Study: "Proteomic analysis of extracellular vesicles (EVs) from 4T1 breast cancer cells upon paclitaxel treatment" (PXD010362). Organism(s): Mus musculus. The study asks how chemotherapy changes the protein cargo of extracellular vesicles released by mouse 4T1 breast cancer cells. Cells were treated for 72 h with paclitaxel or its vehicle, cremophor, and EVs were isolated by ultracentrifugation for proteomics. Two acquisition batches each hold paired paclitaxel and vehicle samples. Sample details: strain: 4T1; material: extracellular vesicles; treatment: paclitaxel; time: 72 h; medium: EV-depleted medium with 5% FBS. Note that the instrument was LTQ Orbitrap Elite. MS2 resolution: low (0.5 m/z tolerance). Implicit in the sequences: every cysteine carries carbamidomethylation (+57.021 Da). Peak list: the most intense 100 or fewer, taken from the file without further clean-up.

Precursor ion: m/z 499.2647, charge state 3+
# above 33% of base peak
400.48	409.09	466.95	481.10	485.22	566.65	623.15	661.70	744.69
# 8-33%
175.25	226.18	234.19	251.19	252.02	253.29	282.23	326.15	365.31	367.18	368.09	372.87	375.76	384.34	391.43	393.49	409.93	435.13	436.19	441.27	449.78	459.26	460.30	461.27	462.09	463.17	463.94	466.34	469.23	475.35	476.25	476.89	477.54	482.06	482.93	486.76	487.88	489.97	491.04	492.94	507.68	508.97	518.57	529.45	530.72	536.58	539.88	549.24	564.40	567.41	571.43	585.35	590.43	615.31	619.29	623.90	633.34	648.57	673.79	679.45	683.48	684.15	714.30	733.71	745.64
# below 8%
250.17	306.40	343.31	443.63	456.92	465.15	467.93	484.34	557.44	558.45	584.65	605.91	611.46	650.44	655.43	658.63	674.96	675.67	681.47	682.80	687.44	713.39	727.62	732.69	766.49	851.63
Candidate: GGHIAKDCKEPKR - 99%
Share of listed intensity explained: 31%; Cleavages seen: 8 of 12; Protein match: CCHC-type zinc finger nucleic acid binding protein (Cnbp, P53996); Position in protein: 81-93; Measured neutral mass: 1494.772 Da; Residues the ladder does not order: G1-H3, C8-K9, P11-K12
Matched peaks: 175.25 [y1] | 234.19 [b3-H2O] | 365.31 [b4] | 400.48 [y3] | 409.09 [y6++] | 436.19 [b5] | 466.95 [y7++] | 484.34 [b9++] | 529.45 [y4] | 564.40 [b6] | 566.65 [y9++] | 623.15 [y10++] | 661.70 [b12++] | 679.45 [b7]